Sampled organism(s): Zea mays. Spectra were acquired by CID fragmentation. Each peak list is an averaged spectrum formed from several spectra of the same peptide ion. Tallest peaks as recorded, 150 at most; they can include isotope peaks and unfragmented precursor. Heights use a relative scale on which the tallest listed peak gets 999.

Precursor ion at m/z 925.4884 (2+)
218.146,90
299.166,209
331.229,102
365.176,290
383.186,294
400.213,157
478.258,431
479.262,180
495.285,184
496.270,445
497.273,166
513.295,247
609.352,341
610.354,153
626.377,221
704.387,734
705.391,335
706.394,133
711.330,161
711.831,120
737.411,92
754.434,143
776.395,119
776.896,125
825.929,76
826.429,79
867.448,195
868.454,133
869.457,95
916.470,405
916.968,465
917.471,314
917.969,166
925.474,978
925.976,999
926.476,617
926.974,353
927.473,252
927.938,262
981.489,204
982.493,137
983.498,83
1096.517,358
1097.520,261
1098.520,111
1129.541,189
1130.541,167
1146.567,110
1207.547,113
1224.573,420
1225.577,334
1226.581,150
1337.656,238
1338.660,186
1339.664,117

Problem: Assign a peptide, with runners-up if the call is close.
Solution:
1) QAVTLLQDNYPEFIAK: 99%

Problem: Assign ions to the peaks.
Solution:
m/z 218.15: y2
m/z 331.23: y3
m/z 704.39: y6
m/z 867.45: y7
m/z 981.49: y8
m/z 1096.52: y9
m/z 1224.57: y10
m/z 1337.66: y11
m/z 776.40: y13++
m/z 825.93: y14++
m/z 299.17: b3
m/z 400.21: b4
m/z 513.30: b5
m/z 626.38: b6
m/z 754.43: b7
m/z 1146.57: b10
m/z 1207.55: y10-NH3
m/z 383.19: b4-NH3
m/z 495.29: b5-H2O
m/z 496.27: b5-NH3
m/z 609.35: b6-NH3
m/z 737.41: b7-NH3
m/z 1129.54: b10-NH3
m/z 916.47: precursor-H2O++
m/z 925.47: precursor++
m/z 497.27: b5-NH3 M+1
m/z 610.35: b6-NH3 M+1
m/z 705.39: y6 M+1
m/z 706.39: y6 M+2
m/z 776.90: y13++ M+1
m/z 826.43: y14++ M+1
m/z 868.45: y7 M+1
m/z 869.46: y7 M+2
m/z 916.97: precursor-H2O++ M+1
m/z 917.47: precursor-H2O++ M+2
m/z 917.97: precursor-H2O++ M+3
m/z 925.98: precursor++ M+1
m/z 926.48: precursor++ M+2
m/z 926.97: precursor++ M+3
m/z 982.49: y8 M+1
m/z 983.50: y8 M+2
m/z 1097.52: y9 M+1
m/z 1098.52: y9 M+2
m/z 1130.54: b10-NH3 M+1
m/z 1225.58: y10 M+1
m/z 1226.58: y10 M+2
m/z 1338.66: y11 M+1
m/z 1339.66: y11 M+2